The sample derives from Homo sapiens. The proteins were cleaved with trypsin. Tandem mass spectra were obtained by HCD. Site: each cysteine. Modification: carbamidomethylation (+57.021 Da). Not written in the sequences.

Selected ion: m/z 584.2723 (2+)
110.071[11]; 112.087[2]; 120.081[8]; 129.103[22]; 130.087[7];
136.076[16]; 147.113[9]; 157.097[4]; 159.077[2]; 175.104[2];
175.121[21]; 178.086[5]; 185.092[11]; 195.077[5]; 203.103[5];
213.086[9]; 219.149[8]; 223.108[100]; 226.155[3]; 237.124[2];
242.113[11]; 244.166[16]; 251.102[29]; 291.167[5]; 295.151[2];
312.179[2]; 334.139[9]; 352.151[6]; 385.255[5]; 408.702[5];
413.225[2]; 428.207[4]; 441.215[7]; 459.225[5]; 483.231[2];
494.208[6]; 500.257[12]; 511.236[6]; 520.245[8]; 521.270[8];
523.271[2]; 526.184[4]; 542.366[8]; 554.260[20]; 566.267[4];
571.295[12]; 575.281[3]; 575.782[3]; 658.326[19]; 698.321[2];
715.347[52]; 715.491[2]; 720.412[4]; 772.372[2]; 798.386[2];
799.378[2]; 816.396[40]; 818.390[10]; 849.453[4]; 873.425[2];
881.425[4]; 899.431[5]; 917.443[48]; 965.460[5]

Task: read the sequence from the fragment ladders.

At charge 2+, a precursor m/z of 584.2723 gives a neutral mass of 1166.530 Da.

Here is the y series, read from the C-terminus and starting from water plus a proton (19.018):
y1 175.121: +156.103 = R
y2 312.179: +137.058 = H
y3 413.225: +101.046 = T
y4 500.257: +87.032 = S
y5 571.295: +71.038 = A
y6 658.326: +87.031 = S
y7 715.347: +57.021 = G
y8 816.396: +101.049 = T
y9 917.443: +101.047 = T
From the end of the y ladder to the whole peptide (MH+): 250.09 = a gap (could be S + Y, in either order)

Series: b; read from: N-terminus; start: a proton (1.007):
b2 251.102: +250.095 = a gap (could be S + Y, in either order)
b3 352.151: +101.049 = T

These singly charged ions give only part of the sequence: [250.095]TTGSASTHR.

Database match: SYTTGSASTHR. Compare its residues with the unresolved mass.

250.095 = SY (calculated 250.095)
Calculated mass 1166.532 Da; observed 1166.530 Da.

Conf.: very strong
Annotated peaks:
110.071: H immonium
112.087: R-NH3 immonium
136.076: Y immonium
159.077: TG internal
175.121: y1
185.092: TT-H2O internal
203.103: TT internal
223.108: a2
251.102: b2
295.151: y2-NH3
312.179: y2
334.139: b3-H2O
352.151: b3
408.702: y8++
413.225: y3
459.225: y9++
483.231: y4-NH3
500.257: y4
571.295: y5
658.326: y6
698.321: y7-NH3
715.347: y7
798.386: y8-H2O
816.396: y8
899.431: y9-H2O
917.443: y9